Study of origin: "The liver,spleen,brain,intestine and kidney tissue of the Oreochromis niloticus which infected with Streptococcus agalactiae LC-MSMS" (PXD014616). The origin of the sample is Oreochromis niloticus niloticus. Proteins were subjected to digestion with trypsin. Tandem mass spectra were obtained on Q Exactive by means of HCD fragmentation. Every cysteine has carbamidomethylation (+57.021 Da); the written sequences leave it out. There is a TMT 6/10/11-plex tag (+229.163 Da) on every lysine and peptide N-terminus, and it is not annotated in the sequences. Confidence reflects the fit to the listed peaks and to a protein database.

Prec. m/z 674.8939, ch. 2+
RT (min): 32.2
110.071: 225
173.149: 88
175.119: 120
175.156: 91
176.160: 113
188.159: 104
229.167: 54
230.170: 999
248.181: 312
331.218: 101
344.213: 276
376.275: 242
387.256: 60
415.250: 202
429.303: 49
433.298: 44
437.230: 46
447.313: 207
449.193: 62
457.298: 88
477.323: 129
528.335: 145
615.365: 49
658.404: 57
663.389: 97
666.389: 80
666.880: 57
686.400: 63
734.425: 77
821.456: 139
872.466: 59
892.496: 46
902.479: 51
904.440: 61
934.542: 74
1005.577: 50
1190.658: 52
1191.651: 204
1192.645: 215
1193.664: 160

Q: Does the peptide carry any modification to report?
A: Nope.

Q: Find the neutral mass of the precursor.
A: 1347.773 Da, found by subtracting 1.00728 from the m/z and multiplying the difference by 2.

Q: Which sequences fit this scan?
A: NALSASEAK (confidence 99%)

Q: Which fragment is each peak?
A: 376.28 = y1 +K, 447.31 = y2 +A, 663.39 = y4 +SE, 734.43 = y5 +A, 821.46 = y6 +S, 934.54 = y7 +L, 1005.58 = y8 +A, 344.21 = b1 +N, 415.25 = b2 +A, 528.34 = b3 +L, 615.37 = b4 +S, 686.40 = b5 +A, 902.48 = b7 +SE, 429.30 = y2-H2O, 387.26 = a2, 658.40 = a5, 230.17 = cleaved tag

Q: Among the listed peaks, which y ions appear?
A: y1, y2, y4, y5, y6, y7 and y8.

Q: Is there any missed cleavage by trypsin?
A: There are none.

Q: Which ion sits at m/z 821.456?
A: The peak at m/z 821.456 is assigned to y6, which represents the last 6 residues (SASEAK), charge 1+.